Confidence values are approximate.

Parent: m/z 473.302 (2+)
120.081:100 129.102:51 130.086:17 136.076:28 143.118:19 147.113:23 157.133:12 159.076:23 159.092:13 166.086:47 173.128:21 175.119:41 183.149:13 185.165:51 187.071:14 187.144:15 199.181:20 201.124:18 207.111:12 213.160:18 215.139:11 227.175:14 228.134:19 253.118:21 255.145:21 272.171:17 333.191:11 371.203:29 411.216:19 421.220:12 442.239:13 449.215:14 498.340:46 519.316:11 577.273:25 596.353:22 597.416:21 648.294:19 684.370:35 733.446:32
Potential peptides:
#1 IVTLATSIK (confidence 0.55)
Marked peaks:
m/z 147.113: y1
m/z 519.316: y5
m/z 733.446: y7
m/z 213.160: b2
m/z 129.102: y1-H2O
m/z 130.086: y1-NH3
m/z 185.165: a2

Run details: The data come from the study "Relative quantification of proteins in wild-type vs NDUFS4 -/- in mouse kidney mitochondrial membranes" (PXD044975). The origin of the sample is Mus musculus. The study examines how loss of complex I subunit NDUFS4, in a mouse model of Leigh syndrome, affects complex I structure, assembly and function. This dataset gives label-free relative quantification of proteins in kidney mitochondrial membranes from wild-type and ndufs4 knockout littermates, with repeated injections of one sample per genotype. Recorded for this sample: material: kidney mitochondrial membranes; genotype: wild type; health: healthy; time: age 4-5 weeks. The digesting enzyme was trypsin. Fragment spectra were generated by HCD and measured on Q Exactive HF.